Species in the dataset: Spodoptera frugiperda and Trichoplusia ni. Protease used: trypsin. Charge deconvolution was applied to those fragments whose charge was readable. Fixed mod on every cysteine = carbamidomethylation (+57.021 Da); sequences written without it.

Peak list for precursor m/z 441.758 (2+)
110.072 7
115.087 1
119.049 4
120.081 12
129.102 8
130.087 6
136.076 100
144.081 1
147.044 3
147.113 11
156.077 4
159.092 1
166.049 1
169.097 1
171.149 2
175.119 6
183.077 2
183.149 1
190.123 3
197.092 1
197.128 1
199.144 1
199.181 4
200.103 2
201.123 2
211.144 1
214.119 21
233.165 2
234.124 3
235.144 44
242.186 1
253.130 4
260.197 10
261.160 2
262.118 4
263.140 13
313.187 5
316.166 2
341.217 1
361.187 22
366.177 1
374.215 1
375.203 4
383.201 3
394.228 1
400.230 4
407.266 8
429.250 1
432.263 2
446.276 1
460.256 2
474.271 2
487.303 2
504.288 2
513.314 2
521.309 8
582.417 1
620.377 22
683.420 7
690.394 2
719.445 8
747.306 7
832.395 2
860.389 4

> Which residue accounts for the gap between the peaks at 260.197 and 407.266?
Gap of 147.069 observed, consistent with residue mass 147.068 for phenylalanine (F).

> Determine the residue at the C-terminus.
K = lysine.

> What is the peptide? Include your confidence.
YVVNFLK
Confidence: almost certain, 99%
Competing matches: none in contention

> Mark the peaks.
mz,ion
120.081,imm F
129.102,y1-H2O
130.087,y1-NH3
136.076,imm Y
147.113,y1
171.149,int VV-CO
199.144,int VV
214.119,int VN
234.124,int NF-CO
235.144,a2
242.186,y2-H2O
260.197,y2
261.160,y4^2
262.118,int NF
263.140,b2
313.187,int VVN
361.187,int VNF
375.203,int NFL
407.266,y3
460.256,int VVNF
474.271,int VNFL
521.309,y4
620.377,y5
719.445,y6